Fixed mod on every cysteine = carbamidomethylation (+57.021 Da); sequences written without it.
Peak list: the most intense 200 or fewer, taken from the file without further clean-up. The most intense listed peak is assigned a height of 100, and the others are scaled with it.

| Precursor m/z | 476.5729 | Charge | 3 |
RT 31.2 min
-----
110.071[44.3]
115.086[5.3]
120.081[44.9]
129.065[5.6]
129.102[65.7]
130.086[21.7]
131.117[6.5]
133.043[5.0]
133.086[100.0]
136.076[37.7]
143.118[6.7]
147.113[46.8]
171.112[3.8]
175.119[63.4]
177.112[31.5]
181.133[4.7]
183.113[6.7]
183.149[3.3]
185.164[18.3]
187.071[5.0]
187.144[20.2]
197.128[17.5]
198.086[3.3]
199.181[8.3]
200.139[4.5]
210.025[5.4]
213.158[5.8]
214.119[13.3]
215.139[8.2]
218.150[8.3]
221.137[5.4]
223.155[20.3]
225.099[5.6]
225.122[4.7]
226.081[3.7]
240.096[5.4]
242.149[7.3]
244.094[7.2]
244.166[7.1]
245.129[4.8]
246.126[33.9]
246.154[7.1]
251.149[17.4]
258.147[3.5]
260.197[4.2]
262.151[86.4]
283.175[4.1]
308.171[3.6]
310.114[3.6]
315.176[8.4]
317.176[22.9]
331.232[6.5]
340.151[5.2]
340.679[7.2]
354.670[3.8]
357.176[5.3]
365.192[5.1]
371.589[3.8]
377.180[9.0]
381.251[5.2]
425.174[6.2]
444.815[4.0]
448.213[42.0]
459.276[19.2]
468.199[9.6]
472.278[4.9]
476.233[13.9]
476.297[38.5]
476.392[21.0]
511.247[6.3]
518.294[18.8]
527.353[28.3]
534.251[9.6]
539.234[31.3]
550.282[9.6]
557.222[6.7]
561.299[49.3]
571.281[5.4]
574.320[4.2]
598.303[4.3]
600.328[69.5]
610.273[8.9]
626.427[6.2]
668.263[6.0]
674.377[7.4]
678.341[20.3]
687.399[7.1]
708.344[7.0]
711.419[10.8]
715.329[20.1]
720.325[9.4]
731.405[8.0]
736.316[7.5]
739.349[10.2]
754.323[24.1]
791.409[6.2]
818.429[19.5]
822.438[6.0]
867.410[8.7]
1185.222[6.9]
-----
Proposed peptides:
1. HIGCAASGLIADSR - confident
PTMs: only the fixed ones
Elemental formula: C58H98N20O20S
Theoretical neutral mass: 1426.6987 Da
Bonds covered: 12 of 13
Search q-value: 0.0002
Protein match: Proteasome subunit alpha type (551956, A0A7M7ILI3)
Stretches of unproven order: H1-I2
Explained peaks: y2 (262.15) | y1 (175.12) | y5 (561.30) | imm(H) (110.07) | y4 (448.21) | b5 (539.23) | b8 (754.32) | a2 (223.16) | y8 (818.43) | b2 (251.15) | b4 (468.20) | y3 (377.18) | b6 (610.27) | b9 (867.41) | y7 (731.41) | b8-H2O (736.32) | y6 (674.38) | b7-H2O²⁺ (340.15) | imm(C(cam)) (133.04) | y2-NH3 (245.13) | b3 (308.17)

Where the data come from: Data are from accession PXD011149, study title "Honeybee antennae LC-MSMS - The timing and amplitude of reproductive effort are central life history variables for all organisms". Species sampled: Apis mellifera. Protease used: trypsin. MS instrument: Q Exactive.